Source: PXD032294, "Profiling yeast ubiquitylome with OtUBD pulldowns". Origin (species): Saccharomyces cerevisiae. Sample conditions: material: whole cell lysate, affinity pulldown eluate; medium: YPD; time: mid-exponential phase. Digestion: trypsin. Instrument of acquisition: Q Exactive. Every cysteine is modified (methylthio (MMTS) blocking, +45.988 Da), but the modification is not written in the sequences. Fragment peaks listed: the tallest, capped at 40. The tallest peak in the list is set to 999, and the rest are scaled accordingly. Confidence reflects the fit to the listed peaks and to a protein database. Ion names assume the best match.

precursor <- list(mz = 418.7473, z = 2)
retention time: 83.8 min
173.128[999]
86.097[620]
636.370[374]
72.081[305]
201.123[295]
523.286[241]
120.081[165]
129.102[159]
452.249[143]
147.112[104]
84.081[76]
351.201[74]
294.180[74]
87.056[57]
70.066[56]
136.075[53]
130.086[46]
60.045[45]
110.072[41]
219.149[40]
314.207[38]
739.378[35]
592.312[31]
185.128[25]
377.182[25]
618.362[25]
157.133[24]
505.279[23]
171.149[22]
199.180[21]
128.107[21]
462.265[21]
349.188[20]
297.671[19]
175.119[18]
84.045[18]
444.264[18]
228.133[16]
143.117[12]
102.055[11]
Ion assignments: 60.05 a1+, 84.08 immonium K-NH3, 86.10 immonium L/I, 120.08 immonium F, 129.10 y1-H2O+, 130.09 y1-NH3+, 147.11 y1+, 157.13 internal LA-CO, 173.13 a2+, 185.13 internal LA, 201.12 b2+, 294.18 y2+, 314.21 b3+, 351.20 y3+, 377.18 internal ATGF, 452.25 y4+, 505.28 y5-H2O+, 523.29 y5+, 618.36 y6-H2O+, 636.37 y6+
Match: SLLATGFK
Reliability: 99%
Elemental formula: C39H65N9O11
Calculated mass: 835.4804 Da
Precursor mass error: -0.4 ppm
Share of listed intensity explained: 81%
Bonds covered: 6 of 7
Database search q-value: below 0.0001
Protein: Multifunctional protein URA2 (URA2, P07259)
Species: Saccharomyces cerevisiae
Measured neutral mass: 835.480 Da